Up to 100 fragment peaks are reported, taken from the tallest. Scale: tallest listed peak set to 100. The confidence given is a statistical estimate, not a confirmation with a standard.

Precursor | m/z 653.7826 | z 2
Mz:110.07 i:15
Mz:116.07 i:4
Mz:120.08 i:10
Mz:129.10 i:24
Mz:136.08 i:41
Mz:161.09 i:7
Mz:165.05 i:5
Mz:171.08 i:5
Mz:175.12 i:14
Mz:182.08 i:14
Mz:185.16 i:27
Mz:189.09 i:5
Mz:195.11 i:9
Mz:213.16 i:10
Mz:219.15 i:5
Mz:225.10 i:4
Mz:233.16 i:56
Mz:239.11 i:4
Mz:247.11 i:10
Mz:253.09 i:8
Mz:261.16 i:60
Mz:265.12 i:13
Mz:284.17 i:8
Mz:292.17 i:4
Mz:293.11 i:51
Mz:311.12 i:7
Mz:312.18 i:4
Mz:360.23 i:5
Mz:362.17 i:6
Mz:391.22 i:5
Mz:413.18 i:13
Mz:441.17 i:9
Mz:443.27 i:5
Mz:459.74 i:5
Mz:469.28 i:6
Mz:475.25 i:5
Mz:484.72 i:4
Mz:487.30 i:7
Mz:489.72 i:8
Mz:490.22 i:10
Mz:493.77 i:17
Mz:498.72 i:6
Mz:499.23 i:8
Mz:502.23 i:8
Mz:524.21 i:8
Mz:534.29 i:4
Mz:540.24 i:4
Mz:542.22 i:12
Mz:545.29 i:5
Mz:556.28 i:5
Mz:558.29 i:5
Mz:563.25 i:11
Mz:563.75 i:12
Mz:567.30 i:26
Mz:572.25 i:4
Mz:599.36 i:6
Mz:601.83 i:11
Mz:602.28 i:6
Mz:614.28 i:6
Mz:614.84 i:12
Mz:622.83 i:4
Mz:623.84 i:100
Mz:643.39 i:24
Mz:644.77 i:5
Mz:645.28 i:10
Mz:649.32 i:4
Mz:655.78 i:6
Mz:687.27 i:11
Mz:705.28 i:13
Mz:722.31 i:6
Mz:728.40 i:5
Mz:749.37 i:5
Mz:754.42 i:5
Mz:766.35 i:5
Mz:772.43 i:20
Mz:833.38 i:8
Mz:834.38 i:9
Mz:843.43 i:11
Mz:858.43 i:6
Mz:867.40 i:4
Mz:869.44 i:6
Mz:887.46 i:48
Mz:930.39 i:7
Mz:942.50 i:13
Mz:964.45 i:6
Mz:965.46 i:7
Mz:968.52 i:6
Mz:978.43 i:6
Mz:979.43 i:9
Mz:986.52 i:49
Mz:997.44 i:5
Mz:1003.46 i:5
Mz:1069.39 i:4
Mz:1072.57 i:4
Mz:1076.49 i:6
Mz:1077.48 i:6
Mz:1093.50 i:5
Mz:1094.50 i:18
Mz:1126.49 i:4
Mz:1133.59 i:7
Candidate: STDHTYKYEY
Chance of being right: 99%
Other candidates: none
Mods: none
Formula: C59H79N13O21
Calculated monoisotopic mass: 1305.5513 Da
Error: -0.5 ppm
Share of listed intensity explained: 25%
Bond coverage: 8 of 9
Neutral mass: 1305.551 Da
Peptide ends: one end was not made by the enzyme
Fragment matches:
m/z 110.07: imm H
m/z 136.08: imm Y
m/z 161.09: a2
m/z 171.08: b2-H2O
m/z 182.08: y1
m/z 189.09: b2
m/z 293.11: y2-H2O
m/z 311.12: y2
m/z 413.18: a4
m/z 441.17: b4
m/z 489.72: b8-H2O 2+
m/z 498.72: b8 2+
m/z 502.23: y7 2+
m/z 524.21: b5-H2O
m/z 542.22: b5
m/z 556.28: TYKY internal
m/z 563.25: b9 2+
m/z 563.75: b9 2+ isotope
m/z 602.28: y4
m/z 644.77: precursor-H2O 2+
m/z 687.27: b6-H2O
m/z 705.28: b6
m/z 833.38: b7
m/z 978.43: b8-H2O
m/z 1003.46: y7

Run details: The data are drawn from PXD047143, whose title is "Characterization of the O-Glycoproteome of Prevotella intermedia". The sample was sourced from Prevotella intermedia ATCC 25611 = DSM 20706. The sample: strain: ATCC 25611. Enzyme used for proteolysis: trypsin. Which instrument? Orbitrap Fusion Lumos.